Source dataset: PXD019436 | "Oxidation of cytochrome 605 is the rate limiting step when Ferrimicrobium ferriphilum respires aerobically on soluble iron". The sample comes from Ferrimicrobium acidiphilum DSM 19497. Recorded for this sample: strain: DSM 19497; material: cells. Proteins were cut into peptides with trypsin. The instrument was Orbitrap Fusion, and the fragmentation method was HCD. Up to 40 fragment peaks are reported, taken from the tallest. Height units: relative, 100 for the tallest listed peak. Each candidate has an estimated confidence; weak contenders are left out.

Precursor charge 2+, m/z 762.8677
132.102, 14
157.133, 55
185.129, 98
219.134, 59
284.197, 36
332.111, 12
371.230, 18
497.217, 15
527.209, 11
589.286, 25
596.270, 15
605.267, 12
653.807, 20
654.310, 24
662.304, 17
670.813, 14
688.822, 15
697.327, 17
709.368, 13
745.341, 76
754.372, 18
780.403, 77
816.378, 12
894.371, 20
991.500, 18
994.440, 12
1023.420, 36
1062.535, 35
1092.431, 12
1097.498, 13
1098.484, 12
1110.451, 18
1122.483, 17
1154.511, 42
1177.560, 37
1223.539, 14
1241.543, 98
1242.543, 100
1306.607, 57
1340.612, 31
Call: ALVSGGSHAPGGADESL
Confidence: 99%
Formula: C63H101N19O25 | Bonds covered: 11 of 16 | Protein match: Cytochrome bc1 complex cytochrome b subunit (qcrB, A0A0D8FWC6) | Species: Ferrimicrobium acidiphilum | Order not shown by the fragments: A1-L2, G6-H8, P10-G12
Matched peaks:
132.102: y1
157.133: a2
185.129: b2
219.134: y2
284.197: b3
332.111: internal DES
371.230: b4
527.209: internal PGGADE
589.286: b14 2+
653.807: b15 2+
654.310: b15 2+ isotope
670.813: y15 2+
697.327: b16 2+
709.368: b8
745.341: y8
780.403: b9
816.378: y9
991.500: b12
1062.535: b13
1097.498: y12
1154.511: y13
1177.560: b14
1223.539: y14-H2O
1241.543: y14
1242.543: y14 isotope
1306.607: b15
1340.612: y15